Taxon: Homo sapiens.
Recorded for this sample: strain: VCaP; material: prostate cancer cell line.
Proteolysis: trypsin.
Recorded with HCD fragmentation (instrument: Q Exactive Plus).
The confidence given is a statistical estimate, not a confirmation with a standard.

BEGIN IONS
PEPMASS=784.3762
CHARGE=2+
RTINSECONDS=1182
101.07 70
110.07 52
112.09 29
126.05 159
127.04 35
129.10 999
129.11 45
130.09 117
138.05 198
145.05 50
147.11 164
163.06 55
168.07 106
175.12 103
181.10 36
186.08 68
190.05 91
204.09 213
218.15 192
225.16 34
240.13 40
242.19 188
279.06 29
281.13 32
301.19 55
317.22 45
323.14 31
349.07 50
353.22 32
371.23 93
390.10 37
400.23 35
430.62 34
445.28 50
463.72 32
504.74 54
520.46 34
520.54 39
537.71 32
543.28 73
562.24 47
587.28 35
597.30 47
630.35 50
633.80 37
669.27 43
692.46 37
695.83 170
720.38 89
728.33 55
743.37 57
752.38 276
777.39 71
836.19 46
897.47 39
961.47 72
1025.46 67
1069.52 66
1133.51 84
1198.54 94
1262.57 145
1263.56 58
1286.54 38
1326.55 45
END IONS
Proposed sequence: LKEGDTM[+15.9949]M[+15.9949]GQQVAK (99%)
Modifications: oxidation on M7 and oxidation on M8 | Chemical formula: C63H110N18O24S2 | Theoretical neutral mass: 1566.7382 Da | Precursor error: -0.2 ppm | Bond coverage: 9 of 13 | Protein: Prostaglandin reductase 1 (PTGR1, Q14914) | Location: 57-70 | Organism: Homo sapiens | Residues whose order the peaks leave open: L1-K2, G4-D5, T6-M7, G9-Q10
Peak identities:
147.11  y(1)
218.15  y(2)
317.22  y(3)
445.28  y(4)
630.35  y(6)
777.39  y(7)
1025.46  y(9)
1326.55  y(12)
242.19  b(2)
371.23  b(3)
543.28  b(5)
562.24  b(10)++
129.10  y(1)-H2O
130.09  y(1)-NH3
225.16  b(2)-NH3
353.22  b(3)-H2O
752.38  precursor-CH4SO++
101.07  imm. Q